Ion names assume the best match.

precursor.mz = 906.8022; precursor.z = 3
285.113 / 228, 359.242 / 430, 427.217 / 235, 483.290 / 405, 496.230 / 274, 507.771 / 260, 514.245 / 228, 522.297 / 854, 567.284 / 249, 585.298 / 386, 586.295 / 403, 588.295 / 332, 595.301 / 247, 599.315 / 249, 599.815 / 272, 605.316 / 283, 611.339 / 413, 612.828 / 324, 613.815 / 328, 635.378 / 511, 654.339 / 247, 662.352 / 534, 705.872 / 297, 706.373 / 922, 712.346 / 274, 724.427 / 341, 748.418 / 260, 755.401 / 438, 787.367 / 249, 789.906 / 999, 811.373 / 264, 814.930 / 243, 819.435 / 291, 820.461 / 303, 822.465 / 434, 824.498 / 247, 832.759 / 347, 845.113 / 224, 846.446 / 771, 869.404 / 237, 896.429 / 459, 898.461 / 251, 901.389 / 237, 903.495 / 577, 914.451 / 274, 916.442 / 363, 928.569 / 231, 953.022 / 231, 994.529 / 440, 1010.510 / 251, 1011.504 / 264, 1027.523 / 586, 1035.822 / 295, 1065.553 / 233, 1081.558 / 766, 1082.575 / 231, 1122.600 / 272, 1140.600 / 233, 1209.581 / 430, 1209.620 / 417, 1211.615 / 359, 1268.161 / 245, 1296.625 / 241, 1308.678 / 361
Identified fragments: 359.242 y3, 427.217 internal PETV, 496.230 b5-H2O, 514.245 b5, 522.297 y4, 595.301 b6-H2O, 605.316 y11 2+, 635.378 y5, 789.906 y15 2+, 820.461 y7, 846.446 y16 2+, 896.429 b9-H2O, 914.451 b9, 994.529 y9, 1027.523 b10, 1081.558 y10, 1122.600 b11-H2O, 1140.600 b11, 1209.620 y11, 1308.678 y12
Sequences that fit:
1) VSPETVDSVIIGNVVQSSSNAIYLAR [high, 90%]
Mods: none | Chemical formula: C118H196N32O41 | Precursor mass error: -14.3 ppm | Intensity explained: 39% | Backbone bonds with an ion: 12 of 25 | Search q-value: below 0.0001

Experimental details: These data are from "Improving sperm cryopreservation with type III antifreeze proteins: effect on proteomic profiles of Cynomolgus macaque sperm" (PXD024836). Recorded for this sample: organism: Macaca fascicularis; material: sperm. The enzyme used for digestion was trypsin. The peptides were measured on timsTOF Pro.